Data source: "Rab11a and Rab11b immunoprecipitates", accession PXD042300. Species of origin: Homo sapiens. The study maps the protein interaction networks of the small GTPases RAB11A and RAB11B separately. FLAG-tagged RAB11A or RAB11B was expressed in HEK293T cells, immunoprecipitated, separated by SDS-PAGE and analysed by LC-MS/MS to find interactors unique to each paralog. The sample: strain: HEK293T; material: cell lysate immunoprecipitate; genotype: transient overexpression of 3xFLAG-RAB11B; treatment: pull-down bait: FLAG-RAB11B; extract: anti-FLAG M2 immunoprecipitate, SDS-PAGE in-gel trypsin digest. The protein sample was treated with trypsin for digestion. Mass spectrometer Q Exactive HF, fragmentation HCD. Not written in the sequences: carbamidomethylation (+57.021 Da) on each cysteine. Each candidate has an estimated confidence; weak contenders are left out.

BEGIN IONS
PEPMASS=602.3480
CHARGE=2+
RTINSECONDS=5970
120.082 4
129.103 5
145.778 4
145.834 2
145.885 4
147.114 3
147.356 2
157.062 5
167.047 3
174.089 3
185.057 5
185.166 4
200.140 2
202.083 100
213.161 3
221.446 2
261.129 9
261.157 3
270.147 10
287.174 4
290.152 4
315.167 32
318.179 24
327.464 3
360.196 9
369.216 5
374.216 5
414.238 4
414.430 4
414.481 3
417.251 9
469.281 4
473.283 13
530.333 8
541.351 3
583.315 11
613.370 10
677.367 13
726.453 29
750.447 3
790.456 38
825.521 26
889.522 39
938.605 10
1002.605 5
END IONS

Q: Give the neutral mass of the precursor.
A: 1202.681 Da, which is the difference m/z − 1.00728 multiplied by 2.

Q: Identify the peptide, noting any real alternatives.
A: SNIVIM[Oxidation]LVGNK [99%]

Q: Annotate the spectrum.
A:
147.114  y1 +K
261.157  y2 +N
318.179  y3 +G
417.251  y4 +V
530.333  y5 +L
677.367  y6 +M[Oxidation]
790.456  y7 +I
889.522  y8 +V
1002.605  y9 +I
202.083  b2 +SN
315.167  b3 +I
414.238  b4 +V
129.103  y1-H2O
613.370  y6-CH4SO
726.453  y7-CH4SO
825.521  y8-CH4SO
938.605  y9-CH4SO
185.057  b2-NH3
174.089  a2
287.174  a3
185.166  internal IV-CO
213.161  internal IV
261.129  internal IM[Oxidation]
360.196  internal VIM[Oxidation]
374.216  internal IM[Oxidation]L
473.283  internal IVIM[Oxidation]

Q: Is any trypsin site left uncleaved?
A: None were missed.

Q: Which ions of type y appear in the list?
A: y1, y2, y3, y4, y5, y6, y7, y8 and y9.